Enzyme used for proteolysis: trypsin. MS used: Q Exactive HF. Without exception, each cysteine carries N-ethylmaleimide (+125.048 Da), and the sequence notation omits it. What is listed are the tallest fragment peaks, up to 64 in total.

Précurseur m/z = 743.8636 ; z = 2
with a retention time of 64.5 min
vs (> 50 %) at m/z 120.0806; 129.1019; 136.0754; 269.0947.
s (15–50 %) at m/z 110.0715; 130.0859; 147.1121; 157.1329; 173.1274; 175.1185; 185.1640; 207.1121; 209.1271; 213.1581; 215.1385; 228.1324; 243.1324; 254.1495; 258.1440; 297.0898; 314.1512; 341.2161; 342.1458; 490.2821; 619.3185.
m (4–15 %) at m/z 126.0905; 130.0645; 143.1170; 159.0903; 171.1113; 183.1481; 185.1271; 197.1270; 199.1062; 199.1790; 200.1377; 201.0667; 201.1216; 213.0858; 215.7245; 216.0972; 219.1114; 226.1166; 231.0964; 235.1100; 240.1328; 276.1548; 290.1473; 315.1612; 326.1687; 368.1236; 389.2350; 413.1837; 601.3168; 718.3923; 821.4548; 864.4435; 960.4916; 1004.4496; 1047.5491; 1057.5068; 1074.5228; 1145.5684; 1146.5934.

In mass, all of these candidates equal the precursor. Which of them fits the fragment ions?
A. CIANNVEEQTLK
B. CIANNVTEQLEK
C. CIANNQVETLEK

It's C: CIANNQVETLEK. Matched b and y ions: 6 for A, 8 for B and 11 for C.

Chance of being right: 0.99
What each peak is: 129.1019 = y1-H2O+; 130.0859 = y1-NH3+; 147.1121 = y1+; 201.0667 = a1+; 258.1440 = y2-H2O+; 276.1548 = y2+; 314.1512 = a2+; 342.1458 = b2+; 389.2350 = y3+; 413.1837 = b3+; 490.2821 = y4+; 601.3168 = y5-H2O+; 619.3185 = y5+; 718.3923 = y6+; 960.4916 = y8+; 1057.5068 = y9-NH3+; 1074.5228 = y9+; 1145.5684 = y10+